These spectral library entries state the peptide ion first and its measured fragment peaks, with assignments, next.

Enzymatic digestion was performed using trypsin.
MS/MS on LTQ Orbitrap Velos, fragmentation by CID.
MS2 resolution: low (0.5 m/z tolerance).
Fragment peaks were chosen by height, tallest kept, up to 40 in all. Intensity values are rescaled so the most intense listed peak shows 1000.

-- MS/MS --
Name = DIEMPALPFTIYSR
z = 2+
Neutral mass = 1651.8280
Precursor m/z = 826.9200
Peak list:
358.14 / 131 = b3
413.31 / 14
425.25 / 42 = y3
444.14 / 13
489.24 / 105 = b4
542.25 / 14
582.90 / 114 = y10++
639.47 / 38
648.40 / 128 = y11++
657.28 / 25 = b6
677.61 / 11
712.87 / 50 = y12++
742.41 / 15
752.28 / 29 = b7-H2O
770.42 / 324 = b7
786.59 / 11
808.47 / 25
809.31 / 27
814.67 / 13
817.31 / 12
883.53 / 629 = y7
884.57 / 15 = y7 isotope
989.79 / 11
996.58 / 67
1014.70 / 18
1067.73 / 36 = y9
1115.61 / 11 = b10
1146.81 / 10
1164.72 / 1000 = y10
1165.77 / 49 = y10 isotope
1228.75 / 51 = b11
1295.75 / 66 = y11
1391.69 / 13
1424.86 / 14
ID confidence: firm

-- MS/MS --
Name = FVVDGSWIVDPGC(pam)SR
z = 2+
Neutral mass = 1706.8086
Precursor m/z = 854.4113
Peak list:
590.30 / 1000 = y5
591.29 / 237 = y5 isotope
658.20 / 41
694.86 / 35
703.77 / 37
705.31 / 682 = y6
706.33 / 154 = y6 isotope
731.68 / 167 = y13++
739.35 / 45
753.39 / 83
757.46 / 34
773.43 / 96 = b7-H2O
774.37 / 42
791.40 / 91 = b7
792.47 / 53 = b7 isotope
804.38 / 537 = y7
805.42 / 165 = y7 isotope
836.58 / 56
886.47 / 117 = b8-H2O
887.56 / 41 = b8-H2O isotope
904.48 / 249 = b8
905.52 / 86 = b8 isotope
917.48 / 328 = y8
918.51 / 123 = y8 isotope
985.48 / 133 = b9-H2O
986.58 / 76 = b9-H2O isotope
1003.54 / 329 = b9
1004.58 / 135 = b9 isotope
1069.67 / 41
1100.59 / 54 = b10-H2O
1101.67 / 42 = b10-H2O isotope
1103.54 / 177 = y9
1104.53 / 94 = y9 isotope
1118.58 / 517 = b10
1119.60 / 233 = b10 isotope
1190.58 / 50 = y10
1247.61 / 80 = y11
1248.58 / 55 = y11 isotope
1362.66 / 77 = y12
1363.67 / 38 = y12 isotope
ID confidence: firm

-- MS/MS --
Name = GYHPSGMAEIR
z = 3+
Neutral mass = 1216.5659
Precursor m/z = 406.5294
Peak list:
175.13 / 105 = y1
200.17 / 72 = y3-H2O++
244.71 / 529 = y4++
288.23 / 351 = y2
310.33 / 131 = y5++
327.79 / 633
351.82 / 642
363.33 / 136
365.79 / 810 = b7++
379.84 / 91
385.77 / 572
387.31 / 554
388.38 / 106
389.28 / 106
390.62 / 125
392.05 / 126
392.86 / 78
394.40 / 211
395.05 / 111
397.58 / 344
398.34 / 187
417.28 / 665 = y3
418.27 / 132 = y3 isotope
430.85 / 111 = y8++
444.03 / 67
465.88 / 312 = b9++
488.34 / 1000 = y4
489.33 / 214 = y4 isotope
499.09 / 103
502.79 / 174
508.05 / 810
508.88 / 146
517.48 / 92
524.81 / 329
558.58 / 90
599.32 / 163 = b6
600.35 / 75 = b6 isotope
664.33 / 80
730.34 / 350 = b7
731.34 / 143 = b7 isotope
ID confidence: firm